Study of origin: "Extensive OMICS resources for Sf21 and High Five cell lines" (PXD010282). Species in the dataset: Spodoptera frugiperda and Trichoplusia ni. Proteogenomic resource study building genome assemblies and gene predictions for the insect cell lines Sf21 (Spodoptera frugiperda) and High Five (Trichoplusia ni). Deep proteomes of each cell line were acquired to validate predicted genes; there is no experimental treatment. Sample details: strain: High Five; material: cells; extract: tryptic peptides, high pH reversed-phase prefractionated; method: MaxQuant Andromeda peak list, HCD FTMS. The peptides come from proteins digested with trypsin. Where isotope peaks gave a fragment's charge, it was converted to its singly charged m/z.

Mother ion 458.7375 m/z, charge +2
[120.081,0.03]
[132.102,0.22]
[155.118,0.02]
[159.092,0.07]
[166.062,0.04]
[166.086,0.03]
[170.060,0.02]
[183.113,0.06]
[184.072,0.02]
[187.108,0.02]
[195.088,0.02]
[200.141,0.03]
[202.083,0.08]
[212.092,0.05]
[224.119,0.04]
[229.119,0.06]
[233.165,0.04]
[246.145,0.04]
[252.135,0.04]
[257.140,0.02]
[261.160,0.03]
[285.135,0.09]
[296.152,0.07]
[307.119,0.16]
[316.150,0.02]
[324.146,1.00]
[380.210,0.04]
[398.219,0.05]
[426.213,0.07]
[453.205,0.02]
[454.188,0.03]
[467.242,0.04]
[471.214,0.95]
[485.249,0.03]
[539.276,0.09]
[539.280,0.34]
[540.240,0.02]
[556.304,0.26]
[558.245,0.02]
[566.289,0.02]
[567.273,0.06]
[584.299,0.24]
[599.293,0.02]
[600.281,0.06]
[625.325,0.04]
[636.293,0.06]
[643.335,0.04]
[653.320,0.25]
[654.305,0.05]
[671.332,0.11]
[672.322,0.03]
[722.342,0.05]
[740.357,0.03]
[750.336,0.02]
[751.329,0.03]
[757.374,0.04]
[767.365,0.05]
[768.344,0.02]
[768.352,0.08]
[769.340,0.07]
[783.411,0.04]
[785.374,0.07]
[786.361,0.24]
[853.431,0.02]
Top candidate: WHFISNL (prob. 95%)
Modified residues: none | Precursor error: +0.2 ppm | Explained intensity: 66% | Protein: Inorganic pyrophosphatase (LOC113500459, A0A7E5W8Q6) | Protein positions: 332-338 | Protein's organism: Trichoplusia ni | Order not shown by the fragments: W1-H2
Matched peaks: 132.102 y1 | 246.145 y2 | 324.146 b2 | 471.214 b3 | 584.299 b4 | 671.332 b5 | 785.374 b6 | 229.119 y2-NH3 | 316.150 y3-NH3 | 453.205 b3-H2O | 566.289 b4-H2O | 653.320 b5-H2O | 767.365 b6-H2O | 768.344 b6-NH3 | 296.152 a2 | 556.304 a4 | 643.335 a5 | 757.374 a6 | 184.072 int(SN-H2O) | 202.083 int(SN) | 233.165 int(FI-CO) | 257.140 int(HF-CO) | 261.160 int(FI) | 285.135 int(HF) | 398.219 int(HFI) | 485.249 int(HFIS) | 120.081 immonium F | 159.092 immonium W